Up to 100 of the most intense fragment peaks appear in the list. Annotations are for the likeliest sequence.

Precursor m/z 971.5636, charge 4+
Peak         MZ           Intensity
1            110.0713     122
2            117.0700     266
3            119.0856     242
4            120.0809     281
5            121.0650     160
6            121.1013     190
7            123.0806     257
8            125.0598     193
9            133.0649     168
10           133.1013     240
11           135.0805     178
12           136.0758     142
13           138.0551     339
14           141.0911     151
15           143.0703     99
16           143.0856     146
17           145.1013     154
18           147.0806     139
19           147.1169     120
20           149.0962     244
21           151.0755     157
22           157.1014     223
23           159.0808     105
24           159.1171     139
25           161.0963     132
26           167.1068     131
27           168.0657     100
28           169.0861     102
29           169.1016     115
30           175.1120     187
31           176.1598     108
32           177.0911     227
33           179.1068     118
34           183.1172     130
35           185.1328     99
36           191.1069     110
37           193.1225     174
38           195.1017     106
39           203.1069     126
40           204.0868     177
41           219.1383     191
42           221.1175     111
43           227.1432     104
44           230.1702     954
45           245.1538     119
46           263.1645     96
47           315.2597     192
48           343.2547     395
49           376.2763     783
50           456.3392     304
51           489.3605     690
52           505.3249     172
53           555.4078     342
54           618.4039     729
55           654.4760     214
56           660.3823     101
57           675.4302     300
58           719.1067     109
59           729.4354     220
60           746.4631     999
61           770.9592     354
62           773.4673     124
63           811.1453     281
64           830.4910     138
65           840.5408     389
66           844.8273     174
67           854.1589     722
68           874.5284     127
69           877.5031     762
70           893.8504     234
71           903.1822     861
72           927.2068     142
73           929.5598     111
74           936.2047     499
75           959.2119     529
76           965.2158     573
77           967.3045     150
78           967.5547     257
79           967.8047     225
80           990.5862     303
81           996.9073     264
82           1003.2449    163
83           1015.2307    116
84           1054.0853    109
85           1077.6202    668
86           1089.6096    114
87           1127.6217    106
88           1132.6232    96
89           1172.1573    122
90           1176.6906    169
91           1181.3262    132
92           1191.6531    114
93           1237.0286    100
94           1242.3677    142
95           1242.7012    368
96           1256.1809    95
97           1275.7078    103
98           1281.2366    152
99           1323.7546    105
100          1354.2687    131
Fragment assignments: 376.2763 is y1; 489.3605 is y2; 618.4039 is y3; 746.4631 is y4; 877.5031 is y5; 990.5862 is y6; 1077.6202 is y7; 1176.6906 is y8; 1323.7546 is y9; 1172.1573 is y16 2+; 1015.2307 is y20 3+; 343.2547 is b1; 456.3392 is b2; 555.4078 is b3; 654.4760 is b4; 840.5408 is b6; 770.9592 is b10 2+; 719.1067 is b14 3+; 811.1453 is b16 3+; 854.1589 is b17 3+; 1354.2687 is b18 2+; 903.1822 is b18 3+; 936.2047 is b19 3+; 965.2158 is b20 3+; 729.4354 is y4-NH3; 315.2597 is a1; 967.3045 is prec-NH3 4+; 120.0809 is immonium F; 230.1702 is whole tag; 967.5547 is prec-NH3 4+ isotope; 967.8047 is prec-NH3 4+ 2nd isotope
Candidate: [TMT6plex]-ILVVADNNK[TMT6plex]DGK[TMT6plex]ISFEEFVSLMQELK[TMT6plex]
Conf.: 99%
Other contenders: none close
Modifications: a TMT 6/10/11-plex tag on the N-terminus, a TMT 6/10/11-plex tag on K9, a TMT 6/10/11-plex tag on K12 and a TMT 6/10/11-plex tag on K26; Theoretical neutral mass: 3882.1988 Da; Explained intensity: 54%; Backbone bonds with an ion: 17 of 25; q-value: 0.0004; Protein's organism: Mus musculus; Stretches of unproven order: A5-D6, N7-D10, G11-S14, F15-E16

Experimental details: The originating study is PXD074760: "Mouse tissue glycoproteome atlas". Organism(s): Mus musculus. RIPA lysis, acetone precipitation, reduction/alkylation, trypsin digestion, TMT11plex labelling per tissue (5 male, 5 female, pooled reference), ZIC-HILIC glycopeptide enrichment; nanoLC on Aurora column, Orbitrap Exploris 240, positive DDA, stepped HCD for glycopeptides. Experimental condition: strain: C57BL/6N; material: small intestine; extract: glycopeptide enriched (ZIC-HILIC); sex: 5 male and 5 female mice plus pooled reference in one TMT set. Digestion: trypsin. Spectra from Orbitrap Exploris 240, fragmentation method HCD.